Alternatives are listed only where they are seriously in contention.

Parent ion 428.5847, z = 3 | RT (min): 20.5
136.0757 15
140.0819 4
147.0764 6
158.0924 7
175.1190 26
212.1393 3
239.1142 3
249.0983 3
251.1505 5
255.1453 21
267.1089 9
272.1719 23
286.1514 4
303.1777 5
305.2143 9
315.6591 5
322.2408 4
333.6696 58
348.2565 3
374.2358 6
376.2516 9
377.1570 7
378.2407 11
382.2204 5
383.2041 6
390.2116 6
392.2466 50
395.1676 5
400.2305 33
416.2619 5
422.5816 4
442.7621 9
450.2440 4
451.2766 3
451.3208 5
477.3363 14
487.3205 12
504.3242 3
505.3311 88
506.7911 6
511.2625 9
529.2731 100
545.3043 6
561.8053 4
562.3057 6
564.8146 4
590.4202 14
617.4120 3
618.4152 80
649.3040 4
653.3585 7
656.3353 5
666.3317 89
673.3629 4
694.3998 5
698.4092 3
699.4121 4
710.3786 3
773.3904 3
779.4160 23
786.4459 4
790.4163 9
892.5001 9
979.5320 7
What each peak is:
ion	m/z
y1	175.1190
y2	272.1719
y3	400.2305
y4	529.2731
y5	666.3317
y5++	333.6696
y6	779.4160
y6++	390.2116
y7	892.5001
b1	392.2466
b2	505.3311
b3	618.4152
b4++	378.2407
b5++	442.7621
b6++	506.7911
y1-NH3	158.0924
y2-NH3	255.1453
y3-H2O	382.2204
y3-NH3	383.2041
y4-H2O	511.2625
y5-NH3	649.3040
b2-H2O	487.3205
a2	477.3363
a3	590.4202
precursor-H2O+++	422.5816
internal HE-CO	239.1142
internal HE-H2O	249.0983
internal LH	251.1505
internal HE	267.1089
internal HEQ-H2O	377.1570
internal HEQ	395.1676
whole tag	305.2143
Putative peptide: [TMTpro]-SLLHEQPR - 99%
Modified residues: a TMTpro tag on the N-terminus
Molecular formula: C50[13C]7H95N15[15N]2O16
Calculated mass: 1282.7318 Da
Error: +0.3 ppm
Backbone bonds with an ion: 7 of 7
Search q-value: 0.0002
Taxon: Mus musculus
Observed mass: 1282.732 Da
Residues whose order the peaks leave open: none

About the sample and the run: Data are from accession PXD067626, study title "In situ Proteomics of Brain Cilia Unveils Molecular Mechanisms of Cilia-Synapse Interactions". The biological source of the sample is Mus musculus. Sample details: extract: streptavidin-enriched biotinylated proteins; fraction: fraction 5. Digested with trypsin. Fragmentation mode: HCD.